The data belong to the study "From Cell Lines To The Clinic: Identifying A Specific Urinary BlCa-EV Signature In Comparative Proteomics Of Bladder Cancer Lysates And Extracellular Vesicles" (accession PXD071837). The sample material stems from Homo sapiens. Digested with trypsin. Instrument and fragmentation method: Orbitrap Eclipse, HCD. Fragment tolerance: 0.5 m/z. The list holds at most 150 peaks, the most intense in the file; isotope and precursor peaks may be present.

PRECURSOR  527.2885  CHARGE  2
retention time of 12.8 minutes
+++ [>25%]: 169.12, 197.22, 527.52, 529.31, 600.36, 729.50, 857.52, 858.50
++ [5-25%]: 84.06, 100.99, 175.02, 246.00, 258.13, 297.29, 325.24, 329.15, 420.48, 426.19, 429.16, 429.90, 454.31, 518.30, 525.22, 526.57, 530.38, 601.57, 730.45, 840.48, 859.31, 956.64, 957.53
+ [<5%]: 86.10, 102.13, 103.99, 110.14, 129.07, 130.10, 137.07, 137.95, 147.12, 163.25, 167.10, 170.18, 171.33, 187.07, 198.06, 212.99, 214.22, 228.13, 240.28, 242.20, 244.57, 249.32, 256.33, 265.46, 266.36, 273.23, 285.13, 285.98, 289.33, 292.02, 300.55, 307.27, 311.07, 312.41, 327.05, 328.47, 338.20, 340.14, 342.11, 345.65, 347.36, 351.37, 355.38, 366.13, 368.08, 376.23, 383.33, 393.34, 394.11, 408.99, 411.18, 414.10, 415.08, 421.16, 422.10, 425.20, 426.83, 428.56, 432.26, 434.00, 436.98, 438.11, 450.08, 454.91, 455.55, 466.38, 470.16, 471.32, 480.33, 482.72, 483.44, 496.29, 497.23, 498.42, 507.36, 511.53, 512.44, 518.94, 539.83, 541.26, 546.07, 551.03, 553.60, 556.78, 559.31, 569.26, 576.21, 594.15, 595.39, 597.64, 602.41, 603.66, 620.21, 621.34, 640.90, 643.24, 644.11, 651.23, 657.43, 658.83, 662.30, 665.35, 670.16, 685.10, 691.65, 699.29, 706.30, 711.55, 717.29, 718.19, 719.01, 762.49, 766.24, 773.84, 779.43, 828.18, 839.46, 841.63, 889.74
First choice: PVQEAPSVAR
Confidence in the match: 99%
Modified residues: none; Calculated monoisotopic mass: 1052.5615 Da; Precursor mass error: +0.9 ppm; Intensity explained: 56%; Cleavages seen: 5 of 9; Taxon: Homo sapiens; Observed mass: 1052.562 Da; Order taken from the database: P6-R10
Assignments:
a2 169.12
y5 529.31
y8 857.52
y6 600.36
y7 729.50
y8 M+1 858.50
b2 197.22
y8-H2O++ 420.48
b3 325.24
b4 454.31
y7 M+1 730.45
y8-NH3 840.48
y9 956.64
a3 297.29
y5 M+1 530.38
y8-H2O 839.46
b3-H2O 307.27
y8-NH3 M+1 841.63